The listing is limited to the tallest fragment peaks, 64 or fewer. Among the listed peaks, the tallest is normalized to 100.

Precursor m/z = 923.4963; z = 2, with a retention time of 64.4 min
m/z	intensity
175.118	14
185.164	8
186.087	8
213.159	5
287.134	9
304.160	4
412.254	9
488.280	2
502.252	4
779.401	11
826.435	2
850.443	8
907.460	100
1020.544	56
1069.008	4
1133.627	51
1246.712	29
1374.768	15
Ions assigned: y1 +R 175.118, y2 +E 304.160, y4 +AL 488.280, y6 +YQ 779.401, y7 +A 850.443, y8 +G 907.460, y9 +I 1020.544, y10 +L 1133.627, y11 +L 1246.712, y12 +Q 1374.768, b2 +GQ 186.087, b3 +T 287.134, b8 826.435
Proposed sequence: GQTGQQLLIGAYQALER - 0.99
Mods: none | Theoretical neutral mass: 1844.9745 Da | Precursor error: +1.9 ppm | Intensity explained: 91% | Bonds covered: 12 of 16 | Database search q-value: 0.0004 | Order taken from the database: G1-Q2, G4-Q5, Y12-Q13, A14-L15

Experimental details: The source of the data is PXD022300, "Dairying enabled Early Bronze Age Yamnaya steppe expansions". Ancient dental calculus from individuals of the western Eurasian steppe, from the Eneolithic to the Late Bronze Age, was analysed by shotgun palaeoproteomics. The aim was to detect dietary milk proteins and their animal source, and to test whether dairying began at the start of the Early Bronze Age. Each run is one individual's calculus extract. Conditions of this sample: organism: Homo sapiens; material: dental calculus (ancient). Enzyme: trypsin. Mass spectrometer: Q Exactive HF.